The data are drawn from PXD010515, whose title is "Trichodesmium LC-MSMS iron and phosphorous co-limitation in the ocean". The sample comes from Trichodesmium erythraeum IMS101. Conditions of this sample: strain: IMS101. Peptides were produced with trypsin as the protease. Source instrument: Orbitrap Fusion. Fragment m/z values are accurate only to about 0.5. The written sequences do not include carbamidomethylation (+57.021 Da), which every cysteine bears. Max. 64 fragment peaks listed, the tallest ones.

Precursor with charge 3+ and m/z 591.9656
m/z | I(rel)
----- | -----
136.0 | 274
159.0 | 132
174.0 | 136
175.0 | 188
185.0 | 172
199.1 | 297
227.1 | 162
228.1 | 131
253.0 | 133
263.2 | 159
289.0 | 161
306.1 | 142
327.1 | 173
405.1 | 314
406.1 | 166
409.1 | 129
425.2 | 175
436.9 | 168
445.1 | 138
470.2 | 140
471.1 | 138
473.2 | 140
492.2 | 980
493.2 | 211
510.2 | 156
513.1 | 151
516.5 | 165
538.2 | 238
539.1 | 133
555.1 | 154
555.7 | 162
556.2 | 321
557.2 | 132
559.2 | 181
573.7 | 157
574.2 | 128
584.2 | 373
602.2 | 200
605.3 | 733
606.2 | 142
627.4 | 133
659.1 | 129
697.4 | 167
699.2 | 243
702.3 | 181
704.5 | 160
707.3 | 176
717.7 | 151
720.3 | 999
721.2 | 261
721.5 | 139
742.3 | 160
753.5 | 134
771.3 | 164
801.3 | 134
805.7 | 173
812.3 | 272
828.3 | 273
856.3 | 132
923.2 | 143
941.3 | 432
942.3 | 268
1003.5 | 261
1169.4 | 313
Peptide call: IADHFIDELDLSVMR
Confidence: confident, 99%
PTMs: none
Formula: C78H124N20O25S
Calculated mass: 1772.8767 Da
Precursor mass error: -1.0 ppm
Bonds covered: 11 of 14
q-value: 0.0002
Taxon: Trichodesmium erythraeum
Precursor neutral mass: 1772.875 Da
Order taken from the database: I1-A2, D3-F5
Interpreted peaks: y6 = 720.3, y4 = 492.2, y5 = 605.3, b8 = 941.3, b5 = 584.2, a5 = 556.2, y3 = 405.1, b10 = 1169.4, b7 = 812.3, b8 iso1 = 942.3, y6 iso1 = 721.2, y4 iso1 = 493.2, y1 = 175.0, y6-H2O = 702.3, b2 = 185.0, b6 = 697.4, y5 iso1 = 606.2, y2 = 306.1